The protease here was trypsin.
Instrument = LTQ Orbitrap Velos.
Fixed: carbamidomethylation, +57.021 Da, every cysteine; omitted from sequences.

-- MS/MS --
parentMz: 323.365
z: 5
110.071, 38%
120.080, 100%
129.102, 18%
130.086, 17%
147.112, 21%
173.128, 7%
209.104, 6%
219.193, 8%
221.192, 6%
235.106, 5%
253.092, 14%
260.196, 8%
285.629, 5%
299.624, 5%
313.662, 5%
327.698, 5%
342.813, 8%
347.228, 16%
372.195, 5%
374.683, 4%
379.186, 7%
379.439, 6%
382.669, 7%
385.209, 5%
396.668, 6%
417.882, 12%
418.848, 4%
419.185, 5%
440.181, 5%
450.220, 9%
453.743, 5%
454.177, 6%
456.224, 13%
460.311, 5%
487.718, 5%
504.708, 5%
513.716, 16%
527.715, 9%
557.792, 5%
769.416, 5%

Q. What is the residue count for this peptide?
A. It contains 14 residues.

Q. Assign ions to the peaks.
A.
120.080 → imm F
110.071 → imm H
147.112 → y(1)
129.102 → y(1)-H2O
130.086 → y(1)-NH3
347.228 → y(3)
253.092 → internal DH
456.224 → y(12)^3
417.882 → y(11)^3
260.196 → y(2)
209.104 → internal HA
557.792 → y(10)^2
385.209 → y(7)^2
769.416 → y(7)
460.311 → y(4)
372.195 → y(10)^3
453.743 → y(8)^2
327.698 → y(6)^2

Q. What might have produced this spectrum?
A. VFDHHAHDGHISLK (very strong, 99%)

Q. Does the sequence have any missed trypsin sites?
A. No.